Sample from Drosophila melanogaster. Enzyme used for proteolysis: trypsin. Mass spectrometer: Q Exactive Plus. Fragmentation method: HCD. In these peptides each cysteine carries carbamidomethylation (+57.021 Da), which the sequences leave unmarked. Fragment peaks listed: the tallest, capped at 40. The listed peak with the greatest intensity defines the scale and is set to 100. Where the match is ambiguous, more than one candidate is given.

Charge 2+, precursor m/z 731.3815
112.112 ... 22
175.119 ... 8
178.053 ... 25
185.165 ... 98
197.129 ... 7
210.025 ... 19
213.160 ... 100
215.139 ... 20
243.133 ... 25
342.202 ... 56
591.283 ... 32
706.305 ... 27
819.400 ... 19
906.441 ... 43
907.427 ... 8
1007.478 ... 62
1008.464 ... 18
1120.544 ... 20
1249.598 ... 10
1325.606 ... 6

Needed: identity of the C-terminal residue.
Arginine, i.e. R.

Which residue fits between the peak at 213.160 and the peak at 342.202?
The two peaks differ by 129.042; this matches glutamate (E), residue mass 129.043.

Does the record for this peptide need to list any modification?
No reportable modification.

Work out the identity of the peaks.
* 175.119 = y1+
* 185.165 = a2+
* 197.129 = internal-IT-H2O
* 213.160 = b2+
* 215.139 = internal-IT
* 243.133 = internal-LE
* 342.202 = b3+
* 591.283 = y5+
* 706.305 = y6+
* 819.400 = y7+
* 906.441 = y8+
* 1007.478 = y9+
* 1120.544 = y10+
* 1249.598 = y11+

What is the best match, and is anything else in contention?
VLEITSLDSNSQR
Estimated confidence: almost certain